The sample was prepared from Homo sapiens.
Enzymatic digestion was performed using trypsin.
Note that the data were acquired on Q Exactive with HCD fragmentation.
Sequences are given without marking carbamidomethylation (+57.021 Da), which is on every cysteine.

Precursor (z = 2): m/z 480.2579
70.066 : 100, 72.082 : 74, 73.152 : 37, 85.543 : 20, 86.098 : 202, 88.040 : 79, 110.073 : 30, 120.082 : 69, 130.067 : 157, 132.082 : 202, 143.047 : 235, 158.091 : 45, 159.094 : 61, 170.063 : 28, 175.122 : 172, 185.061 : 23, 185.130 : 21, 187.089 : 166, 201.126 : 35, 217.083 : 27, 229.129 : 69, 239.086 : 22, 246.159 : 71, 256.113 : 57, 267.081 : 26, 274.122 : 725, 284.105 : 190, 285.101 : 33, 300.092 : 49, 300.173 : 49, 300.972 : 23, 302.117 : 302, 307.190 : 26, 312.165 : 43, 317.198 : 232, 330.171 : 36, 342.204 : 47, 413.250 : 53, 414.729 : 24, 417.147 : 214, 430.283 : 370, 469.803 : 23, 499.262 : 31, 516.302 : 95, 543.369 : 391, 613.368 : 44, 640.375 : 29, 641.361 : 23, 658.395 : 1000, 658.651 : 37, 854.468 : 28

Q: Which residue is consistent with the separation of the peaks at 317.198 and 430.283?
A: Difference 113.085, in line with leucine or isoleucine (L/I) (residue mass 113.084).

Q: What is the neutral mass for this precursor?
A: 958.501 Da, obtained as 2 × (m/z − 1.00728).

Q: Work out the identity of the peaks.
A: y1 +R at 175.122; y2 +A at 246.159; y3 +A at 317.198; y4 +L at 430.283; y5 +L at 543.369; y6 +D at 658.395; b2 +DW at 302.117; b3 +D at 417.147; y3-NH3 at 300.173; b2-H2O at 284.105; a1 at 88.040; a2 at 274.122; internal LA at 185.130; internal DLL at 342.204; immonium L/I at 86.098; immonium W at 159.094

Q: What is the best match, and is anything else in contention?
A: DWDLLAAR
How sure: near certain